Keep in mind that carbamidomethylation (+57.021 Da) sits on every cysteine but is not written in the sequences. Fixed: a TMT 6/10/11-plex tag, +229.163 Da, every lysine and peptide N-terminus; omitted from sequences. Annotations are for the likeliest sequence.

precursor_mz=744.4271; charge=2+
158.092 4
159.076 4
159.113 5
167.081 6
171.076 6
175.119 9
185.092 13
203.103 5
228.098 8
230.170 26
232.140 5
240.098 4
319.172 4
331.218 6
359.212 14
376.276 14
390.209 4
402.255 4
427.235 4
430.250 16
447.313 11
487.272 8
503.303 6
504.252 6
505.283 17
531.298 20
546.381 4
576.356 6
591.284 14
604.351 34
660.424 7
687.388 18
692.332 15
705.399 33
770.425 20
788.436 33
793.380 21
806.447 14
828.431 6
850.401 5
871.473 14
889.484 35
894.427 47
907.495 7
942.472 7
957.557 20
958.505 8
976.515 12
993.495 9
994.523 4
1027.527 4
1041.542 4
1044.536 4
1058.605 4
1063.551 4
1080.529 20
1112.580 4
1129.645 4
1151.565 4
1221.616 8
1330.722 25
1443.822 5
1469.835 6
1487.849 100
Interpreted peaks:
376.276 y1
447.313 y2
546.381 y3
660.424 y4
957.557 y7
1058.605 y8
1129.645 y9
359.212 b1
430.250 b2
531.298 b3
828.431 b6
942.472 b7
1041.542 b8
1112.580 b9
331.218 a1
402.255 a2
503.303 a3
1487.849 precursor
230.170 intact tag
Best candidate: EATPAENVAK, very high, 99%
Modified residues: only the fixed ones; Backbone bonds with an ion: 7 of 9; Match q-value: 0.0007; Protein: FAST kinase domain-containing protein 5, mitochondrial (FASTKD5, Q7L8L6); Protein positions: 606-615; Order taken from the database: P4-E6

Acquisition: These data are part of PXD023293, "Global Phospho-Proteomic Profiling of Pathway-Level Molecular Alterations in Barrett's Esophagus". Origin (species): Homo sapiens. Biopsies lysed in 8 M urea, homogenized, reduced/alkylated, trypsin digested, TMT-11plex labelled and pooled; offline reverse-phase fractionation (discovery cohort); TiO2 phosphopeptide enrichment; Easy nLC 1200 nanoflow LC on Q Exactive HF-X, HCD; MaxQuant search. Recorded for this sample: material: esophageal biopsy; multiplexed: Barrett's esophagus, paired adjacent normal and non-Barrett's control biopsies. The proteins had been digested by trypsin. The instrument in this experiment was Q Exactive HF-X. Fragment peaks have been charge-reduced to 1+ wherever their charge could be determined.